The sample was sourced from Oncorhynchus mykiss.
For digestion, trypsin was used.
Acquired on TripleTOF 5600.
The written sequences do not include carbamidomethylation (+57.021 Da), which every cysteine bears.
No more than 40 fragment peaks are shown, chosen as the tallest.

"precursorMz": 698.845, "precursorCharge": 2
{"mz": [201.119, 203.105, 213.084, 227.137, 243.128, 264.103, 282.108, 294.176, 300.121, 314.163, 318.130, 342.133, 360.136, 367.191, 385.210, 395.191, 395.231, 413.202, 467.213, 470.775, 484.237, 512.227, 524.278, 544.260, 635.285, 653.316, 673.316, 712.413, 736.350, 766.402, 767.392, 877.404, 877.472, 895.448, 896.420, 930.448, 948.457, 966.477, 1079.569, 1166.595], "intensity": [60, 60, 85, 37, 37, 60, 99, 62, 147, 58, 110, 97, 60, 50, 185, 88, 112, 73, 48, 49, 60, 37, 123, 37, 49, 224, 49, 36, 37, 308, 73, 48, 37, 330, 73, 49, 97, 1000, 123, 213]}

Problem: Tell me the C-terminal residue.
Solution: Residue: lysine (K).

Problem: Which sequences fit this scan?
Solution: ETSIAEIEETFK (prob. 0.99)

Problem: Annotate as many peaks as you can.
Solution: 294.176 (y2) | 395.231 (y3) | 524.278 (y4) | 653.316 (y5) | 766.402 (y6) | 895.448 (y7) | 966.477 (y8) | 1079.569 (y9) | 1166.595 (y10) | 318.130 (b3) | 948.457 (y8-18) | 213.084 (b2-18) | 300.121 (b3-18) | 413.202 (b4-18) | 484.237 (b5-18) | 203.105 (a2)

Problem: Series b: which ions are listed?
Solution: b3.